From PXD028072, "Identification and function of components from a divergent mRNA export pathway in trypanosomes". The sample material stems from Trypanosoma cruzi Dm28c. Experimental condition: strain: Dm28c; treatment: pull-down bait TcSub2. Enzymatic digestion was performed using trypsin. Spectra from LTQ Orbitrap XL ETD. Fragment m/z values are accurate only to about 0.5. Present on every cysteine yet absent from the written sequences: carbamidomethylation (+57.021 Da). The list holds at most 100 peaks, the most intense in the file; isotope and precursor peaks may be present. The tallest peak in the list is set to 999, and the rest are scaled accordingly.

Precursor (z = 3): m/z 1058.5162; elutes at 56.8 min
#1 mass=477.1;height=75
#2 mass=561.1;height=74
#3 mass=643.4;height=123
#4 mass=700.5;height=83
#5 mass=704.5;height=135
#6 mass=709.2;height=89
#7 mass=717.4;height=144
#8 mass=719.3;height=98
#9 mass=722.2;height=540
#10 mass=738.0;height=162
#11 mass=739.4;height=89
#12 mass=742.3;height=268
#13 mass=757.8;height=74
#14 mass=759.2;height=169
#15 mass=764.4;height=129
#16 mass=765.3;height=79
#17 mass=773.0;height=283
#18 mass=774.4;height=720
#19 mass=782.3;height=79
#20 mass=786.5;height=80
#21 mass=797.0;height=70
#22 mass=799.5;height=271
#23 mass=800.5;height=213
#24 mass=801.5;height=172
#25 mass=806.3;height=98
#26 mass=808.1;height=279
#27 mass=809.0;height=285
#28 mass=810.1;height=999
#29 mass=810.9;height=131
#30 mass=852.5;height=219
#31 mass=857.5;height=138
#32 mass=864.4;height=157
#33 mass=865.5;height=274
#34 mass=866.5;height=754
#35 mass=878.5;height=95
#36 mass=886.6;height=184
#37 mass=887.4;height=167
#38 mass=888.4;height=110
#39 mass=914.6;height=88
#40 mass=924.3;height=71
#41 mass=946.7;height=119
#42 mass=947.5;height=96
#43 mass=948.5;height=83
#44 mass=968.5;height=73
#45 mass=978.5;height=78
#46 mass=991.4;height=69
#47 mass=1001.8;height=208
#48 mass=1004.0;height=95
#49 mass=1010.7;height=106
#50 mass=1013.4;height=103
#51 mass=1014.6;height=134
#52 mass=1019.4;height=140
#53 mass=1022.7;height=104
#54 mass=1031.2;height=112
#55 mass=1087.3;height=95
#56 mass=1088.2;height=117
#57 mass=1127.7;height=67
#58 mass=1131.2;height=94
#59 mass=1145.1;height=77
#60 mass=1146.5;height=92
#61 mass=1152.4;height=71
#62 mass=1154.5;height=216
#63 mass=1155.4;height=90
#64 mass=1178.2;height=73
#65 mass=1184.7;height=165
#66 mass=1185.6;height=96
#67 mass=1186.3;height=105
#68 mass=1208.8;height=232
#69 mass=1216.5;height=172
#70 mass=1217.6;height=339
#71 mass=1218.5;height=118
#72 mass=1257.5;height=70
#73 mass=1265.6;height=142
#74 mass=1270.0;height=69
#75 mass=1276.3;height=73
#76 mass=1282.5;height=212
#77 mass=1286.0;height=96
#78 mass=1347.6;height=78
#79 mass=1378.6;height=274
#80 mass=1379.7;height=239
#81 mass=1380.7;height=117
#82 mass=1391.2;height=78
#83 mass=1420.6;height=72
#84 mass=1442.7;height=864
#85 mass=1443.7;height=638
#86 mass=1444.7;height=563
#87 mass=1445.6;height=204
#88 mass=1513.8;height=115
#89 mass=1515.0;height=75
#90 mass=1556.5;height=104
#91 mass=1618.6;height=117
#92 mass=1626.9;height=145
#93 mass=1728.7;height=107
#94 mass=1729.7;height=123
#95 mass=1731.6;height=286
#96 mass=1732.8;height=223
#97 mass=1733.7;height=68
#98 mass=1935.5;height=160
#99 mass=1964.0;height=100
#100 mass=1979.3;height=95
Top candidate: [Formyl]-ENGFEHPSEVQHQALPQAM[Oxidation]LGADILAQAK (medium)
Observed mass: 3172.527 Da
Peak annotations: y6 (643.4) | y14^2 (722.2) | b6 (742.3) | b13^2 (774.4) | b21^3 (782.3) | b14^2 (810.1) | b15-H2O^2 or y24^3 (857.5) | b15^2 (866.5) | y9 (886.6) | y18^2 (946.7) | y19^2 (1010.7) | b18^2 (1014.6) | b19^2 (1088.2) | y11 (1146.5) | b10 (1154.5) | b10+i (1155.4) | b22^2 (1208.8) | y23^2 (1216.5) | y12 (1217.6) | y12+i (1218.5) | y24-H2O^2 (1276.3) | b11 (1282.5) | y14 (1442.7) | y14+i (1443.7) | b14 (1618.6) | y16 (1626.9) | b15 (1731.6) | b15+i (1732.8)